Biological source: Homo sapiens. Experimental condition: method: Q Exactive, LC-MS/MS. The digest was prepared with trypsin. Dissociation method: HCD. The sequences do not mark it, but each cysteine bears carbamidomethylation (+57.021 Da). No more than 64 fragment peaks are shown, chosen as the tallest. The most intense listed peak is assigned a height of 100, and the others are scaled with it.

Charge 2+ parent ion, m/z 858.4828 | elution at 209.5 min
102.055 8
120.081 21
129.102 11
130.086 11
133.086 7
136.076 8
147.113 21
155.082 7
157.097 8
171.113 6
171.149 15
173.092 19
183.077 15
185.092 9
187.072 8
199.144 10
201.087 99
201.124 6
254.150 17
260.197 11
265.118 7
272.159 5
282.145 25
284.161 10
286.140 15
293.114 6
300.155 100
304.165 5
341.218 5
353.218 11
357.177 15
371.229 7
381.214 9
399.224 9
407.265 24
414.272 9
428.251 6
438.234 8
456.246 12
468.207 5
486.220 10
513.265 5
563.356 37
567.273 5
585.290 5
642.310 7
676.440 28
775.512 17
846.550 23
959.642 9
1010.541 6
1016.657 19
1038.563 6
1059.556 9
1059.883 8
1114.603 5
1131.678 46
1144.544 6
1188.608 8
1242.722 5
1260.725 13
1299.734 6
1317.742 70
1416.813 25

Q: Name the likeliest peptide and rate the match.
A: EAVVGEN(deam)GLAVIGVFLK
Probability: 99%

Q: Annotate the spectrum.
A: 102.055 is a1 | 120.081 is Imm-F | 129.102 is y1-H2O | 130.086 is y1-NH3 | 147.113 is y1 | 157.097 is VG internal | 171.113 is AV internal | 171.149 is VV-CO internal | 173.092 is a2 | 183.077 is b2-H2O | 187.072 is GE internal | 199.144 is VV internal | 201.087 is b2 | 260.197 is y2 | 272.159 is a3 | 282.145 is b3-H2O | 286.140 is VGE internal | 300.155 is b3 | 304.165 is GVF internal | 341.218 is GLAV internal | 357.177 is N(deam)GLA internal | 371.229 is a4 | 381.214 is b4-H2O | 399.224 is b4 | 407.265 is y3 | 428.251 is a5 | 438.234 is b5-H2O | 456.246 is b5 | 563.356 is y5 | 567.273 is b6-H2O | 585.290 is b6 | 676.440 is y6 | 775.512 is y7 | 846.550 is y8 | 1016.657 is y10 | 1131.678 is y11 | 1260.725 is y12 | 1299.734 is y13-H2O | 1317.742 is y13 | 1416.813 is y14

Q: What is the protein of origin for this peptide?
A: Carbonic anhydrase 5A, mitochondrial (CA5A, P35218), residues 169 to 185.

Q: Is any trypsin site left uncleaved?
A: No site was missed.